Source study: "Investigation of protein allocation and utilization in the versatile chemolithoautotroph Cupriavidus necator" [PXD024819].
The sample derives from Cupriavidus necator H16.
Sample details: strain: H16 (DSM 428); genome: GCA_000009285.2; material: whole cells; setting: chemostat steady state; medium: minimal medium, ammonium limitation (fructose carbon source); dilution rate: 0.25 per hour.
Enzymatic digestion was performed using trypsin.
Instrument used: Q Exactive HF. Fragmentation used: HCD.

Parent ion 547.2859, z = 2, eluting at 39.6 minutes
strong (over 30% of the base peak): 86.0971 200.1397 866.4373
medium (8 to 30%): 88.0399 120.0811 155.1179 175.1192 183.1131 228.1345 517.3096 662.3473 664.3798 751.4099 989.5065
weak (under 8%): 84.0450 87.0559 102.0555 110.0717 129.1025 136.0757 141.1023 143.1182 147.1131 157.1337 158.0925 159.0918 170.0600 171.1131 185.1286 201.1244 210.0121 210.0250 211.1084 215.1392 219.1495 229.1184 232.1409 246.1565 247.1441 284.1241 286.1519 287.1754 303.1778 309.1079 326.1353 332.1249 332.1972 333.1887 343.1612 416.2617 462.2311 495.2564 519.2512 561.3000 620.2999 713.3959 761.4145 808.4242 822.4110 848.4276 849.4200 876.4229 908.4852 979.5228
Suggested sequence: NIDSFTLGAR
Conf.: 99%
Modified residues: none
Formula: C47H76N14O16
Calculated mass: 1092.5564 Da
Mass error: +0.8 ppm
Matched intensity: 73%
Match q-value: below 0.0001
Organism: Cupriavidus necator
Residues the ladder does not order: none
Ion assignments:
L/I immonium: 86.0971
a1: 87.0559
D immonium: 88.0399
F immonium: 120.0811
int LG-CO: 143.1182
y1-NH3: 158.0925
int LG: 171.1131
y1: 175.1192
a2: 200.1397
int ID-CO: 201.1244
b2-NH3: 211.1084
int TL: 215.1392
b2: 228.1345
int ID: 229.1184
y2: 246.1565
y3-NH3: 286.1519
y3: 303.1778
b3-NH3: 326.1353
b3: 343.1612
y4: 416.2617
y5: 517.3096
y6: 664.3798
y7: 751.4099
y8: 866.4373
y9: 979.5228
Probably co-isolated: LAFVTVSAER, 2+, precursor 546.81. Ions: b2 185.1286, b3 332.1972, y4 462.2311, y5 561.3000, y6 662.3473, y7 761.4145, y8 908.4852